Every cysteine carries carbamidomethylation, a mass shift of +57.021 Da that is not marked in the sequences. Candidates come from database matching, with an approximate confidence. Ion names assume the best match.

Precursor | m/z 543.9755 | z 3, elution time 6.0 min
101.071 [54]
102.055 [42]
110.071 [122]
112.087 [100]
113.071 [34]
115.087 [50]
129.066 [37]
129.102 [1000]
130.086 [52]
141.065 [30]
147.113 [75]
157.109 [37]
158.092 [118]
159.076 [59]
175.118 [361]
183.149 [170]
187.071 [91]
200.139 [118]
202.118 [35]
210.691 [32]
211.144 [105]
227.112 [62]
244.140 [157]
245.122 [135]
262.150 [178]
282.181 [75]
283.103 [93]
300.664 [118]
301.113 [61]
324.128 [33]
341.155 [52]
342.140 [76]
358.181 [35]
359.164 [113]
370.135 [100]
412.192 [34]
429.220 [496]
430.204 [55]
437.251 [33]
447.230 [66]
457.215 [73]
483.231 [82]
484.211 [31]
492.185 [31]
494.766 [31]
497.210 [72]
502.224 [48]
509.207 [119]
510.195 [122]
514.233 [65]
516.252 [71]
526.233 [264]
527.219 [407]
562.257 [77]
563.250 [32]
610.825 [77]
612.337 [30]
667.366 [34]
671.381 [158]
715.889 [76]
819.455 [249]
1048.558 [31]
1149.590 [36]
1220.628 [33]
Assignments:
147.113 y1 +K
819.455 y8
1048.558 y10 +TQ
1149.590 y11 +T
1220.628 y12 +A
610.825 y12++
667.366 y13++ +L
715.889 y14++ +P
200.139 b2 +AK
129.102 y1-H2O
130.086 y1-NH3
101.071 imm Q
First choice: AKPLATTQPAKTSTSK
Confidence: probable, 90%
Modified residues: none
Precursor error: -3.1 ppm
Organism: Mus musculus
Residues the ladder does not order: A1-K2, T7-Q8, P9-S15

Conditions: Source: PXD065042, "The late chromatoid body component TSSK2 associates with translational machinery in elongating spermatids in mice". Origin (species): Mus musculus. The study asks what the late chromatoid body does in elongating mouse spermatids, by identifying proteins that interact with its marker kinase TSSK2. TSSK2 complexes were immunoprecipitated from adult mouse testis lysate in two replicates and compared with a control mouse IgG immunoprecipitation by LC-MS/MS. The sample: strain: C57BL/6; material: testis lysate; treatment: anti-TSSK2 immunoprecipitation; extract: co-immunoprecipitation on Protein G beads. For digestion, trypsin was used. Instrument and fragmentation method: Q Exactive HF, HCD.